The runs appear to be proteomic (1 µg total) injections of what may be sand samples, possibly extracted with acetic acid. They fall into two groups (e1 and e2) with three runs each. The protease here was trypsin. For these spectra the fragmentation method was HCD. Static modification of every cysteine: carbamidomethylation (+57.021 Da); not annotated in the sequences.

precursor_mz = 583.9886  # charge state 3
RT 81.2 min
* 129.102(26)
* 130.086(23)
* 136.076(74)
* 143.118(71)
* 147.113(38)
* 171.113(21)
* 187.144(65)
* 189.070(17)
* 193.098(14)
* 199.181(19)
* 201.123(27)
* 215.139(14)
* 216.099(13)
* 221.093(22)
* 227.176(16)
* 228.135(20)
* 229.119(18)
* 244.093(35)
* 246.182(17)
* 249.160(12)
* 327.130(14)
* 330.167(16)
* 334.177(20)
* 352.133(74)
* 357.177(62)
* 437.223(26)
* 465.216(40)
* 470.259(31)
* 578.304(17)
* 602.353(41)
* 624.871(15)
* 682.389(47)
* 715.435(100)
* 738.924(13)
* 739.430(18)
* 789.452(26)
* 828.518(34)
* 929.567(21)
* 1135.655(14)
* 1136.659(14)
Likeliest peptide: MGYLIDQTILNELVK
Probability: 0.99
Also possible: none in contention
Calculated monoisotopic mass: 1748.9383 Da | Bond coverage: 10 of 14 | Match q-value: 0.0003 | Precursor neutral mass: 1748.944 Da
Annotated peaks:
* 129.102(26) = y(1)-H2O
* 130.086(23) = y(1)-NH3
* 136.076(74) = Y immonium
* 143.118(71) = n/a
* 147.113(38) = y(1)
* 171.113(21) = n/a
* 187.144(65) = TI-CO internal
* 189.070(17) = b(2)
* 193.098(14) = GY-CO internal
* 199.181(19) = LI-CO internal
* 201.123(27) = ID-CO internal
* 215.139(14) = TI internal
* 216.099(13) = DQ-CO internal
* 221.093(22) = GY internal
* 227.176(16) = LI internal
* 228.135(20) = LN internal
* 229.119(18) = ID internal
* 244.093(35) = DQ internal
* 246.182(17) = y(2)
* 249.160(12) = n/a
* 327.130(14) = n/a
* 330.167(16) = n/a
* 334.177(20) = GYL internal
* 352.133(74) = b(3)
* 357.177(62) = IDQ internal
* 437.223(26) = a(4)
* 465.216(40) = b(4)
* 470.259(31) = LIDQ internal
* 578.304(17) = b(5)
* 602.353(41) = y(5)
* 624.871(15) = n/a
* 682.389(47) = n/a
* 715.435(100) = y(6)
* 738.924(13) = n/a
* 739.430(18) = n/a
* 789.452(26) = n/a
* 828.518(34) = y(7)
* 929.567(21) = y(8)
* 1135.655(14) = n/a
* 1136.659(14) = n/a